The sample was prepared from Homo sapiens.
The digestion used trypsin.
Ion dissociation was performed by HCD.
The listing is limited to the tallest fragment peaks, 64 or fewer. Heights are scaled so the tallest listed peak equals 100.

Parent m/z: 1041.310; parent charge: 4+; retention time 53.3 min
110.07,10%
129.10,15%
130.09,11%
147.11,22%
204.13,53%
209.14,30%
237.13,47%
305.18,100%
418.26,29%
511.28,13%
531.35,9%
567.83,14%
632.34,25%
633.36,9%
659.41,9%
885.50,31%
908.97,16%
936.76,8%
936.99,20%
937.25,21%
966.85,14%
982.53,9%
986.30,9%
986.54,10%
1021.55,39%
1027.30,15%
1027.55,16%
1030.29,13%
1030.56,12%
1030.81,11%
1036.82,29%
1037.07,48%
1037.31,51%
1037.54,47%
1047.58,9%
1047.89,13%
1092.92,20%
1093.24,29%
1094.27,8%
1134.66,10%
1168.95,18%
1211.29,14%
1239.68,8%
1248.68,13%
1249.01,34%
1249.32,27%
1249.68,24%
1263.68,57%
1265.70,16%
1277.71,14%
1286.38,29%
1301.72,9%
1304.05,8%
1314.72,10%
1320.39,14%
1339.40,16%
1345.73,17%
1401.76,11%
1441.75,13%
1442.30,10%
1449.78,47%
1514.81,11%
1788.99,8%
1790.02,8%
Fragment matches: 147.11 (y1); 204.13 (y2); 305.18 (y3); 418.26 (y4); 531.35 (y5); 659.41 (y6); 885.50 (y8); 1449.78 (y25++); 966.85 (y25+++); 1047.58 (y27+++); 237.13 (b2); 1021.55 (b9); 511.28 (b9++); 1134.66 (b10); 567.83 (b10++); 1263.68 (b11); 632.34 (b11++); 1788.99 (b16); 1092.92 (b28+++); 1248.68 (b32+++); 129.10 (y1-H2O); 130.09 (y1-NH3); 1265.70 (y11-NH3); 633.36 (y11-NH3++); 209.14 (a2); 1036.82 (precursor-NH3++++); 110.07 (imm(H)); 1037.07 (precursor-NH3++++ isotope); 1249.01 (b32+++ isotope)
Peptide call: HVPRAVFVDLEPTVIDEVRTGTYRQLFHPEQLITGK picked at isotope +1 (fairly high, 85%)
Formula: C189H298N52O54 | Share of listed intensity explained: 57% | Backbone bonds with an ion: 12 of 35 | Residues whose order the peaks leave open: H1-V2, P3-D9, P12-D16, E17-H28, P29-E30